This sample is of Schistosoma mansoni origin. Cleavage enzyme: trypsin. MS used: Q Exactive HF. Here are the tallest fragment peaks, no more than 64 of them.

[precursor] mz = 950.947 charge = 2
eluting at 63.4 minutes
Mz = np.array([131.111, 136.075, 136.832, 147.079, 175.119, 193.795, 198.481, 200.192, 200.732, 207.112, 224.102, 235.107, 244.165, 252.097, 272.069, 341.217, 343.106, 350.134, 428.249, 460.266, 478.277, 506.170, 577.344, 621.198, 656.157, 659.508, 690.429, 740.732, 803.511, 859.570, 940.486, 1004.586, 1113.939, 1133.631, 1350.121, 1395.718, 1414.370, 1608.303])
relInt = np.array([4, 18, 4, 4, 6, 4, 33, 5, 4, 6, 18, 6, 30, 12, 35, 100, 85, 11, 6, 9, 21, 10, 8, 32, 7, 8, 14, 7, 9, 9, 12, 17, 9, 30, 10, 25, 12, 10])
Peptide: [-17.0265]-QC[+57.0215]AYDFESNIIVHPPK
Certainty: very strong
Theoretical neutral mass: 1899.8825 Da
Protein match: Sulfhydryl oxidase (A0A3Q0KJX9)
Precursor neutral mass: 1899.879 Da
Order not shown by the fragments: Q1-C2, S8-N9, P15-K16
Peak annotations:
- 244.165: y2
- 341.217: y3
- 478.277: y4
- 577.344: y5
- 690.429: y6
- 803.511: y7
- 1004.586: y9
- 1133.631: y10
- 1395.718: y12
- 272.069: b2
- 343.106: b3
- 506.170: b4
- 621.198: b5
- 460.266: y4-H2O
- 207.112: int AY-CO
- 235.107: int AY
- 350.134: int AYD
- 428.249: int SNII
- 136.075: imm Y